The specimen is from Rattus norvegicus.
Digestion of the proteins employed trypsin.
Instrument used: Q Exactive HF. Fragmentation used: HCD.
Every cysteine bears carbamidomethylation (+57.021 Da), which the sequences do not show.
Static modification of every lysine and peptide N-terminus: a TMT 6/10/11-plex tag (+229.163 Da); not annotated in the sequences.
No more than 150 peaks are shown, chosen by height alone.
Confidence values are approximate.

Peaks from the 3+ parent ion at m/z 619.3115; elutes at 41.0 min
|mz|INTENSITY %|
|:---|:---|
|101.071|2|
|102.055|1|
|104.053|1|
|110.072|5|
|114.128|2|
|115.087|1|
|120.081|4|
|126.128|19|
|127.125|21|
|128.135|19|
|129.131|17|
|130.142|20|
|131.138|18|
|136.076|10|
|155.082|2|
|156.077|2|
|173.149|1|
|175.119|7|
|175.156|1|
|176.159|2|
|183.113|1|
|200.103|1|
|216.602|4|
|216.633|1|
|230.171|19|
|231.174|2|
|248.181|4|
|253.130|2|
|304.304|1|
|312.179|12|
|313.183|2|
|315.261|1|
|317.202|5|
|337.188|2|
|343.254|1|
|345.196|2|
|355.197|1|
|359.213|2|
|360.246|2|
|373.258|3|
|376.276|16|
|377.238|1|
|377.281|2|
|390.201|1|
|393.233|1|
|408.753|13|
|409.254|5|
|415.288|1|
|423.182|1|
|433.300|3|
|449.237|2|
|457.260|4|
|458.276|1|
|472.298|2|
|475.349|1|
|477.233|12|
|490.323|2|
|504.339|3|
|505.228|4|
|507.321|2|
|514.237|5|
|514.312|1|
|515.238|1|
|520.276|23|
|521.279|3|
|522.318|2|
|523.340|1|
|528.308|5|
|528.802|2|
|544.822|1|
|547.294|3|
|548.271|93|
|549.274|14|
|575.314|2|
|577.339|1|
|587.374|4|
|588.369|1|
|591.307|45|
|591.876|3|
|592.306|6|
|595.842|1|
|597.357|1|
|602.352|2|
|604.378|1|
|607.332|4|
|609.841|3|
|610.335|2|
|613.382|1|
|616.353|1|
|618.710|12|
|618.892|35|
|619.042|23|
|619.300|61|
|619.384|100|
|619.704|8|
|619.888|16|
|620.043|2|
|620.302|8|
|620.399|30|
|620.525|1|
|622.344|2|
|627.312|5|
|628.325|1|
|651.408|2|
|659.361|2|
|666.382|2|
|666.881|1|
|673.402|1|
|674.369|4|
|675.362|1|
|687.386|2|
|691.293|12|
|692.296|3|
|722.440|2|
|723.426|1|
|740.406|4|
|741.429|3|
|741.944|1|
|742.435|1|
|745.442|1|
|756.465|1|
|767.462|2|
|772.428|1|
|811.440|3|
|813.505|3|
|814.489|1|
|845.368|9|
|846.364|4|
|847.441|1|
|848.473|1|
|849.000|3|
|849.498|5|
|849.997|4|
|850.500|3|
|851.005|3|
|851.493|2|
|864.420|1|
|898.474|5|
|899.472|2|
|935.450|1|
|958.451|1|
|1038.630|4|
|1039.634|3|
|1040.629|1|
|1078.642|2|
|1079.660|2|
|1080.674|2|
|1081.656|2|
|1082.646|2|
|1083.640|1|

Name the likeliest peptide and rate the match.
CN(deam)ADPGLSALLSDHR (confidence 0.99)

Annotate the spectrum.
110.072 = H immonium, 126.128 = reporter ion, 127.125 = reporter ion, 128.135 = reporter ion, 129.131 = reporter ion, 130.142 = reporter ion, 131.138 = reporter ion, 175.119 = y1, 230.171 = intact tag, 231.174 = intact tag isotope, 312.179 = y2, 313.183 = y2 isotope, 355.197 = internal PGLS, 390.201 = b1, 477.233 = a2, 505.228 = b2, 514.237 = y4, 515.238 = y4 isotope, 548.271 = a3, 549.274 = a3 isotope, 691.293 = b4, 692.296 = b4 isotope, 740.406 = y6, 811.440 = y7, 845.368 = b6, 846.364 = b6 isotope, 898.474 = y8, 899.472 = y8 isotope, 958.451 = b7

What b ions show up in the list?
b1, b2, b4, b6 and b7.